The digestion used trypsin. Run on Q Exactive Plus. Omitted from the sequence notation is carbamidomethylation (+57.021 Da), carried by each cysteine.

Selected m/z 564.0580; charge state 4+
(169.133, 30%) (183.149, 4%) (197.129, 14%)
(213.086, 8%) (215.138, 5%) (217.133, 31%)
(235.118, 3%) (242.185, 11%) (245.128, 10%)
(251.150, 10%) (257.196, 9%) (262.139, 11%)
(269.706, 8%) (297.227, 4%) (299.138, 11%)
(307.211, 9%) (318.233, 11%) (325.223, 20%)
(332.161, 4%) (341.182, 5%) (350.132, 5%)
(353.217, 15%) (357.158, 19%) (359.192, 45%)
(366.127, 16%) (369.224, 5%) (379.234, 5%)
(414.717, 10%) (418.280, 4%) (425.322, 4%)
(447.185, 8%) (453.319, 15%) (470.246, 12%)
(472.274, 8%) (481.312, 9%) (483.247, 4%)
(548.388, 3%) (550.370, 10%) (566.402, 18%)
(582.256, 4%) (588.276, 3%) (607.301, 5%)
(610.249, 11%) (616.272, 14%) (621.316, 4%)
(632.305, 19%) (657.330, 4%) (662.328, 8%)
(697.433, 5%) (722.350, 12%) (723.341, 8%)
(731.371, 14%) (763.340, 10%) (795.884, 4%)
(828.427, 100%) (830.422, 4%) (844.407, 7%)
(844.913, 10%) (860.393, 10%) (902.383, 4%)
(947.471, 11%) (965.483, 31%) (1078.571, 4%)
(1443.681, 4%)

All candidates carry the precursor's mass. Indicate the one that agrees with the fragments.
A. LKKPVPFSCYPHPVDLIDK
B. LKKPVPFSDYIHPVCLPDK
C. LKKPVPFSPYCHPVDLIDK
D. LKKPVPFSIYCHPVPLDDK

Candidate B. The b and y ions that match come to 7 for A, 17 for B, 7 for C and 7 for D.

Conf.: 0.99
Ion assignments:
169.133: internal PV-CO
197.129: internal PV
213.086: internal PD
217.133: internal PF-CO
235.118: internal HP
242.185: b2
245.128: internal PF
251.150: internal IH
257.196: internal KK
262.139: y2
325.223: internal KPV
332.161: internal PFS
341.182: y3-H2O
350.132: internal FSD
357.158: internal PVC
359.192: y3
366.127: internal SDY
414.717: y7^2
447.185: internal PFSD
453.319: internal KKPV
472.274: y4
483.247: y8^2
548.388: b5-H2O
566.402: b5
610.249: internal PFSDY
621.316: y10^2
632.305: y5
722.350: y12^2
731.371: y6
795.884: y13^2
828.427: y7
844.407: y14^2
844.913: y14^2 M+1
947.471: y8-H2O
965.483: y8
1078.571: y9
1443.681: y12